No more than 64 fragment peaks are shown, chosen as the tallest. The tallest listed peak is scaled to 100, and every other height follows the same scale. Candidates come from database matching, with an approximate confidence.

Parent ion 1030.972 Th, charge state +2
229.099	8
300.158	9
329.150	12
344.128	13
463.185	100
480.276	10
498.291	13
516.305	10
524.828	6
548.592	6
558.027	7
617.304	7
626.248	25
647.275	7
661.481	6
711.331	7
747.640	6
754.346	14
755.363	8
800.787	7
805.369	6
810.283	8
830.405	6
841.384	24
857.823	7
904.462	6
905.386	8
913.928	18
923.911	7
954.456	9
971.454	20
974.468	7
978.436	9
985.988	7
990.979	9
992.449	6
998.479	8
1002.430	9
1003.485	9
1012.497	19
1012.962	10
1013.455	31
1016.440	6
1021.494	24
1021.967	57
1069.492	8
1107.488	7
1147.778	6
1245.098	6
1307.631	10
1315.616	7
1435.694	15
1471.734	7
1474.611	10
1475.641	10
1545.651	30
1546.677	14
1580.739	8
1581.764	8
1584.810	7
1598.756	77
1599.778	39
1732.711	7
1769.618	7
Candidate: ITTTVAC[Carbamidomethyl]NMDLSKYPMDT
Conf.: confident, 99%
Chemical formula: C86H141N21O31S3; Calculated monoisotopic mass: 2059.9265 Da; Share of listed intensity explained: 54%; Backbone bonds with an ion: 11 of 17; Order taken from the database: I1-T2, T3-V5, C7-M9, P15-M16
Marked peaks:
229.099	8 = int PM
300.158	9 = unknown
329.150	12 = unknown
344.128	13 = int PMD
463.185	100 = y(4)
480.276	10 = unknown
498.291	13 = b(5)-H2O
516.305	10 = b(5)
524.828	6 = unknown
548.592	6 = unknown
558.027	7 = unknown
617.304	7 = unknown
626.248	25 = y(5)
647.275	7 = unknown
661.481	6 = unknown
711.331	7 = unknown
747.640	6 = unknown
754.346	14 = y(6)
755.363	8 = unknown
800.787	7 = unknown
805.369	6 = unknown
810.283	8 = unknown
830.405	6 = unknown
841.384	24 = y(7)
857.823	7 = unknown
904.462	6 = unknown
905.386	8 = unknown
913.928	18 = b(16)^2
923.911	7 = y(16)^2
954.456	9 = y(8)
971.454	20 = b(17)^2
974.468	7 = unknown
978.436	9 = unknown
985.988	7 = unknown
990.979	9 = unknown
992.449	6 = b(9)
998.479	8 = unknown
1002.430	9 = unknown
1003.485	9 = unknown
1012.497	19 = unknown
1012.962	10 = unknown
1013.455	31 = unknown
1016.440	6 = unknown
1021.494	24 = unknown
1021.967	57 = precursor-H2O^2
1069.492	8 = y(9)
1107.488	7 = b(10)
1147.778	6 = unknown
1245.098	6 = unknown
1307.631	10 = unknown
1315.616	7 = unknown
1435.694	15 = b(13)
1471.734	7 = unknown
1474.611	10 = y(12)
1475.641	10 = unknown
1545.651	30 = y(13)
1546.677	14 = unknown
1580.739	8 = b(14)-H2O
1581.764	8 = unknown
1584.810	7 = unknown
1598.756	77 = b(14)
1599.778	39 = unknown
1732.711	7 = unknown
1769.618	7 = unknown

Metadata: Sample conditions: run type: standard. Fragmentation type: HCD. Origin: chemical peptide synthesis.